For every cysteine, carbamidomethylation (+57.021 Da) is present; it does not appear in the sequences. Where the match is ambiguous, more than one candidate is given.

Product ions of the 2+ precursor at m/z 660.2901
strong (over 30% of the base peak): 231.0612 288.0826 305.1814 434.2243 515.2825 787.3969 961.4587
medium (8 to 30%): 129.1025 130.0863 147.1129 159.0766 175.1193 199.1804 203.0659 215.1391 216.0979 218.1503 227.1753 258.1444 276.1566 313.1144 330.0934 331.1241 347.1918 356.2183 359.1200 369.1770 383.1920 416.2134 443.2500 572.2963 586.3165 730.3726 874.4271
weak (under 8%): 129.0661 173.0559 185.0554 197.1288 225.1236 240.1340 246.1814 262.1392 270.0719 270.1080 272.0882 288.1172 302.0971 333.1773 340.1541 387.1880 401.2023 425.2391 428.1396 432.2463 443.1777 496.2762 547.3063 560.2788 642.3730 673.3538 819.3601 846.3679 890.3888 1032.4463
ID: DDGASSGGSAPAAEK
Estimated probability: 99%
Monoisotopic mass: 1318.5637 Da; Mass error: +1.5 ppm; Share of listed intensity explained: 57%; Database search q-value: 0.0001; Residues whose order the peaks leave open: P11-A12
Ions assigned: 129.0661 = GA internal | 129.1025 = y(1)-H2O+ | 130.0863 = y(1)-NH3+ | 147.1129 = y(1)+ | 159.0766 = AS internal | 173.0559 = DG internal | 203.0659 = a(2)+ | 216.0979 = GAS internal | 231.0612 = b(2)+ | 240.1340 = APA internal | 258.1444 = y(2)-H2O+ | 270.0719 = b(3)-H2O+ | 276.1566 = y(2)+ | 288.0826 = b(3)+ | 331.1241 = a(4)+ | 347.1918 = y(3)+ | 359.1200 = b(4)+ | 369.1770 = PAAE internal | 401.2023 = y(4)-NH3+ | 428.1396 = b(5)-H2O+ | 515.2825 = y(5)+ | 586.3165 = y(6)+ | 673.3538 = y(7)+ | 730.3726 = y(8)+ | 787.3969 = y(9)+ | 874.4271 = y(10)+ | 961.4587 = y(11)+

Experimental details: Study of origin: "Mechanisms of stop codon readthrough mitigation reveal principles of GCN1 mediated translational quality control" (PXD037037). Organisms in this study: Caenorhabditis elegans and Homo sapiens. Proteins were subjected to digestion with trypsin. Instrument: Q Exactive HF, HCD.